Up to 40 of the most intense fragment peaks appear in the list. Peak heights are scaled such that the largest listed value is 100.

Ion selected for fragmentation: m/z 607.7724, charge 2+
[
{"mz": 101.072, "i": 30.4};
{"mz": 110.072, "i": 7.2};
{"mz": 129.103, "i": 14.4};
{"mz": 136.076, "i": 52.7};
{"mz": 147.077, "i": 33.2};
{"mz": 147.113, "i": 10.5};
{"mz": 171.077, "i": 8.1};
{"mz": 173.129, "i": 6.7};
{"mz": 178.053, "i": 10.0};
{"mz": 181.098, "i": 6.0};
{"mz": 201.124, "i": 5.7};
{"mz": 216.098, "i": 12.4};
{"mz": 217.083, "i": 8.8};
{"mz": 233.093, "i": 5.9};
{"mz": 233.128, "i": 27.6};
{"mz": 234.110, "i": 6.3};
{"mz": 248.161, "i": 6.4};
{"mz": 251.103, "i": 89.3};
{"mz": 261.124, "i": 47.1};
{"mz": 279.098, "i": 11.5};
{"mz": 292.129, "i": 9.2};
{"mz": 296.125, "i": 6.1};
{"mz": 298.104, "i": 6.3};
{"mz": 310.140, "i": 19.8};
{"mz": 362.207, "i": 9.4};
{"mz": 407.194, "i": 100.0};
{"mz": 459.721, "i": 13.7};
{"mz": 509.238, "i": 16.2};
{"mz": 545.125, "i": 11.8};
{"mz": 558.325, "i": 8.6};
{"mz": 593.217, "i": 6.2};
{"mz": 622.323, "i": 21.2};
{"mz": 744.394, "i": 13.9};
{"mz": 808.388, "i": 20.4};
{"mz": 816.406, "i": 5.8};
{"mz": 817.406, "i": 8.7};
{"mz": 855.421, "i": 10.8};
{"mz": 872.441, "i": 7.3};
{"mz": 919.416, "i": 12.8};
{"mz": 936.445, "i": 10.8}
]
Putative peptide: DYQE(cam)LM(ox)NTK (probable, 90%)
Modified residues: carbamidomethylation on E4 and oxidation on M6
Chemical formula: C50H79N13O20S
Calculated monoisotopic mass: 1213.5285 Da
Error: +1.4 ppm
Explained intensity: 48%
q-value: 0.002
Measured neutral mass: 1213.530 Da
Marked peaks:
101.072 → immonium Q
129.103 → y_1-H2O
136.076 → immonium Y
147.113 → y_1
248.161 → y_2
251.103 → a_2
279.098 → b_2
362.207 → y_3
459.721 → y_7-H2O²⁺
509.238 → y_4
558.325 → y_5-CH4SO
593.217 → b_4
622.323 → y_5
744.394 → y_6-CH4SO
808.388 → y_6
919.416 → y_7-NH3
936.445 → y_7

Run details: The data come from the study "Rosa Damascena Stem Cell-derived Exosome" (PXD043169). Sample origin: Rosa x damascena. The sample: material: stem cell-derived exosome; extract: SDS-PAGE in-gel tryptic digest. Enzyme: trypsin. Recorded on Q Exactive.